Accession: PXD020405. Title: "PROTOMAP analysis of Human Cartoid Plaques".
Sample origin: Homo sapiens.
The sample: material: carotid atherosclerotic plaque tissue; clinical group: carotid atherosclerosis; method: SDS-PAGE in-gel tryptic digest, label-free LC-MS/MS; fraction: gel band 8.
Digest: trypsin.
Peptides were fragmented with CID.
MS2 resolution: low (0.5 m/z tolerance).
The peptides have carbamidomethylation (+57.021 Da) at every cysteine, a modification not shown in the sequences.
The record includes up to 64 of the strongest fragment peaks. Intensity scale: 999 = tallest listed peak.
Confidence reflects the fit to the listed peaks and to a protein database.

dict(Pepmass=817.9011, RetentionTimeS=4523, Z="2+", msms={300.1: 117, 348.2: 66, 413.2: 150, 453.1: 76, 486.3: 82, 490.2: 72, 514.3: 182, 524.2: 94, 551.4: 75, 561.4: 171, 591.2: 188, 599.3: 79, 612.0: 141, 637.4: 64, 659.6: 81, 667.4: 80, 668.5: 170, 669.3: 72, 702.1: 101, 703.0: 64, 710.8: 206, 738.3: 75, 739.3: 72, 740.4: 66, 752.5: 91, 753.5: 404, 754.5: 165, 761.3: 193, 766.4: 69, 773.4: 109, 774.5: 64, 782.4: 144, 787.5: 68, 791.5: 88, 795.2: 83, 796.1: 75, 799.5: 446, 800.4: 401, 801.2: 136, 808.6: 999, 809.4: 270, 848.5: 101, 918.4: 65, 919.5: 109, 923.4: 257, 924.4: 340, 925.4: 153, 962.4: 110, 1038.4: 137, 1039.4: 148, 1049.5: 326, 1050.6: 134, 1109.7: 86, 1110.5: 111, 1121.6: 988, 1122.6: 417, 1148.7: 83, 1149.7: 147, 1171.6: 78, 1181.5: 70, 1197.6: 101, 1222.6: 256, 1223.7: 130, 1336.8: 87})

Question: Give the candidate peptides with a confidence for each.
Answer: QGLSTVSNSGLTAEDR (confidence 99%)

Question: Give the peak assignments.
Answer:
m/z 808.6: p-H2O^2
m/z 1049.5: y10
m/z 761.3: y7
m/z 591.2: y5
m/z 1050.6: y10 M+1
m/z 962.4: y9
m/z 848.5: y8
m/z 1336.8: y13
m/z 1148.7: y11
m/z 490.2: y4
m/z 787.5: b8